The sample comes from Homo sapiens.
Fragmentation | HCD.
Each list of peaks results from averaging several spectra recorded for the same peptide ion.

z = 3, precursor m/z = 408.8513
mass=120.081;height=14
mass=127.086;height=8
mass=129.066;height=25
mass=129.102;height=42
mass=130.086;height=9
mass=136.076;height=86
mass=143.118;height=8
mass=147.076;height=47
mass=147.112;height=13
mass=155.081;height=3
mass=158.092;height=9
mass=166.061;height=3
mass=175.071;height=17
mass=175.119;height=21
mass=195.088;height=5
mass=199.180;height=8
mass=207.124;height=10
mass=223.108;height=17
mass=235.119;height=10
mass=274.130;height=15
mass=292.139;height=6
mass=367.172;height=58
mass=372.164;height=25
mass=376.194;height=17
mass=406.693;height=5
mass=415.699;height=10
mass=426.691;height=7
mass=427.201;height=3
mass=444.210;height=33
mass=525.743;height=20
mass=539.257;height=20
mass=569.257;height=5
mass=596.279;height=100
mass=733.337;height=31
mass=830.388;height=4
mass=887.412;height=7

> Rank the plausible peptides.
SSYGPHGYGSGR
Posterior probability: 99%
Other contenders: nothing close

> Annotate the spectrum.
internal GP-CO (127.086); imm(Y) (136.076); a2 (147.076); internal GP (155.081); y1-NH3 (158.092); b2 (175.071); y1 (175.119); internal HG (195.088); internal PH-CO (207.124); internal PH (235.119); internal GPH (292.139); y7^2+ (367.172); y4 (376.194); y8-H2O^2+ (406.693); y8^2+ (415.699); y9^2+ (444.210); y10^2+ (525.743); y5 (539.257); y11^2+ (569.257); y6 (596.279); y7 (733.337); y8 (830.388); y9 (887.412)

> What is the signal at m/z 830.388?
That's y8 at m/z 830.388, in other words the last 8 residues (PHGYGSGR), charge 1+.

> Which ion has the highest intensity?
m/z 596.279 is y6: the last 6 residues (GYGSGR), charge 1+.